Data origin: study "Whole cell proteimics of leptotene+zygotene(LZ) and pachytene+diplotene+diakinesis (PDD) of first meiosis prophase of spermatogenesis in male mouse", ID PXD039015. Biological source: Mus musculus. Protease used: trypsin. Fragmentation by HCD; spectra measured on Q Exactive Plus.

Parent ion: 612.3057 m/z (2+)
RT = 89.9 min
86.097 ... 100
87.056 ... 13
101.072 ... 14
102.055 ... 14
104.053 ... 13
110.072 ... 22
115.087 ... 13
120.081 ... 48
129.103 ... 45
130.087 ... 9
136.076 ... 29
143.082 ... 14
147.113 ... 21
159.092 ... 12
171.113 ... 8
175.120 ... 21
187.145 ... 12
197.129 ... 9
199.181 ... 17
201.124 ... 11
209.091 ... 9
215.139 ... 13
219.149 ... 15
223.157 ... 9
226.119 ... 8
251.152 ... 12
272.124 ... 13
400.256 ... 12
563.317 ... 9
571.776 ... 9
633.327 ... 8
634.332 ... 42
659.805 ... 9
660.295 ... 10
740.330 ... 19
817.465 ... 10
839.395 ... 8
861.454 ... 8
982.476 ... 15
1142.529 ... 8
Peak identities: 86.10 = Imm-L/I, 102.06 = Imm-E, 104.05 = Imm-M, 115.09 = a2, 129.10 = y1-18, 130.09 = y1-17, 136.08 = Imm-Y, 143.08 = b2, 147.11 = y1, 272.12 = b3, 563.32 = b6-18, 740.33 = y6, 839.40 = y7
Assignment: AAEIVPSDMYK
Match confidence: confident
Other candidates: none found
Elemental formula: C54H86N12O18S
Monoisotopic mass: 1222.5904 Da
Precursor mass error: +5.3 ppm
Intensity explained: 44%
Cleavages seen: 5 of 10
Neutral mass: 1222.597 Da
Residues the ladder does not order: P6-Y10